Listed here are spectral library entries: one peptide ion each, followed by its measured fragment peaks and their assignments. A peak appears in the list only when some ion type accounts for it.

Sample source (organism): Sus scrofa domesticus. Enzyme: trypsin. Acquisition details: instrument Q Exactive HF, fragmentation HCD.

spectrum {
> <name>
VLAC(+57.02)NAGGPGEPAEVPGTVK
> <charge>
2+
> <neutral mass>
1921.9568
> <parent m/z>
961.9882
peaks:
133.043 ... 3 "immonium C(cam)"
147.113 ... 2 "y1"
185.165 ... 7 "a2"
212.103 ... 4 "internal GGP"
213.160 ... 11 "b2"
232.075 ... 6 "internal AC(+57.02)"
238.119 ... 3 "internal PGT-H2O"
246.181 ... 4 "y2"
256.129 ... 5 "internal PGT"
275.081 ... 6 "internal C(+57.02)N"
284.125 ... 7 "internal PGE"
284.197 ... 7 "b3"
298.140 ... 5 "internal EPA"
345.160 ... 3 "internal LAC(+57.02)"
346.118 ... 12 "internal AC(+57.02)N"
347.229 ... 2 "y3"
355.198 ... 7 "internal VPGT"
397.209 ... 7 "internal PAEV"
403.139 ... 2 "internal C(+57.02)NAG"
404.251 ... 3 "y4"
417.154 ... 6 "internal AC(+57.02)NA"
483.294 ... 10 "y5-H2O"
501.304 ... 100 "y5"
541.245 ... 4 "b5-NH3"
600.373 ... 16 "y6"
612.283 ... 7 "b6-NH3"
629.310 ... 6 "b6"
669.305 ... 3 "b7-NH3"
897.505 ... 46 "y9"
1009.448 ... 3 "b11-NH3"
1026.468 ... 5 "b11"
1083.566 ... 3 "y11"
1180.623 ... 23 "y12"
1237.639 ... 11 "y13"
1294.666 ... 25 "y14"
1365.701 ... 7 "y15"
1479.743 ... 5 "y16"
1480.753 ... 5 "y16 13C"
}
Match probability: 99%